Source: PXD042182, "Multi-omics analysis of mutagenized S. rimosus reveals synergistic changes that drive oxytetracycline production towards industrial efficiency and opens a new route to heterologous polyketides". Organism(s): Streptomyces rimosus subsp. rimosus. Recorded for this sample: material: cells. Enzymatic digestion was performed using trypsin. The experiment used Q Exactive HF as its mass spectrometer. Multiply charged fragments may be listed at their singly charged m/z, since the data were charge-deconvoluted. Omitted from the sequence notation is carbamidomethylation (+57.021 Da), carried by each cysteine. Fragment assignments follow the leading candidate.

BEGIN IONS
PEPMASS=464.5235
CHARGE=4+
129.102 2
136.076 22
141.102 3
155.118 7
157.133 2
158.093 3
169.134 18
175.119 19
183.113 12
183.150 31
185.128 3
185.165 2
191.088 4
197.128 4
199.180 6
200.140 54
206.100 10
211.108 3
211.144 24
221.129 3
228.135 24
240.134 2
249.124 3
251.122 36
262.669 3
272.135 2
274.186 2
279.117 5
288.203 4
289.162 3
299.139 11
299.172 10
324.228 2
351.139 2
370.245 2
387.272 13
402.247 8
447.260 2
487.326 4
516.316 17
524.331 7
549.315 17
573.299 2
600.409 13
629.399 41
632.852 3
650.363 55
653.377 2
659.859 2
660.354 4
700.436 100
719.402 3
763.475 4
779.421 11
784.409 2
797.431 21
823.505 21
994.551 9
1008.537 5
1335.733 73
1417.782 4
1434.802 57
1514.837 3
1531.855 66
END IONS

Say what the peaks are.
175.12 [y1 +R], 288.20 [y2 +L], 387.27 [y3 +V], 524.33 [y4 +H], 262.67 [y4(2+)], 653.38 [y5 +E], 784.41 [y6 +M], 994.55 [y8 +PI], 632.85 [y10(2+) +NR], 1335.73 [y11 +A], 1434.80 [y12 +V], 1531.86 [y13 +P], 211.14 [b2 +PL], 324.23 [b3 +L], 158.09 [y1-17], 370.25 [y3-17], 659.86 [y11-17(2+)], 1417.78 [y12-17], 1514.84 [y13-17], 183.15 [a2]

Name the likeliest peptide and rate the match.
PLLPVANRPIMEHVLR (98%)

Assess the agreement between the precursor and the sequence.
The error is -0.7 ppm, given a calculated m/z of 464.5238.

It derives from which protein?
D-glycero-alpha-D-manno-heptose 1-phosphate guanylyltransferase (hddC2, A0ABY3ZGF4), residues 24 to 39.